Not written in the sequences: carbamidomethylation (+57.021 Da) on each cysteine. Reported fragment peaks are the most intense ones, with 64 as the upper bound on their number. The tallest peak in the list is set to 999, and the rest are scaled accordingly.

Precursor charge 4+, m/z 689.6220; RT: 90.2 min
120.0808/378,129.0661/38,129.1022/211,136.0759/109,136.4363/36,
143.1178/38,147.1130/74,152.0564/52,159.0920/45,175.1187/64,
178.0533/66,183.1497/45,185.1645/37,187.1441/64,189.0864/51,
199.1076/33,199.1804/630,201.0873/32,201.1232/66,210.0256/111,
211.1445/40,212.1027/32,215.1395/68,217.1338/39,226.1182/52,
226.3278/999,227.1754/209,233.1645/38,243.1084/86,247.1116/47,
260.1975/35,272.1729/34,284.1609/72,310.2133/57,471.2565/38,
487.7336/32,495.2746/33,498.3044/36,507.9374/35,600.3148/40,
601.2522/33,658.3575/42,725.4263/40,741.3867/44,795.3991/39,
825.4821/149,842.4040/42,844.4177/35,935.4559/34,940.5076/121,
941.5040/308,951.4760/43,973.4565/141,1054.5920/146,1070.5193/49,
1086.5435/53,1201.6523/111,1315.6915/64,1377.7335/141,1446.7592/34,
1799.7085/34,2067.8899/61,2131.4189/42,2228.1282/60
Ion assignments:
147.1130	y1 +K
260.1975	y2 +L
498.3044	y4 +HT
725.4263	y6 +LN
941.5040	y8 +DT
471.2565	y8^2
1054.5920	y9 +I
1201.6523	y10 +F
1315.6915	y11 +N
658.3575	y11^2
2228.1282	y19
227.1754	b2 +II
600.3148	b11^2
129.1022	y1-H2O
199.1804	a2
120.0808	imm F
Interpretation: IISTLANKNDEIQNFIDTLNHTLK
Posterior probability: 90%
Modifications: none
Monoisotopic mass: 2754.4552 Da
Bond coverage: 11 of 23
Measured neutral mass: 2754.459 Da
Residues whose order the peaks leave open: S3-L5, A6-E11, I12-Q13, D17-T18, L19-N20, H21-T22

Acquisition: Source species: Rattus norvegicus. Sample conditions: strain: Brown Norway; material: visual cortex. Digestion enzyme: trypsin. Instrument: Orbitrap Exploris 480.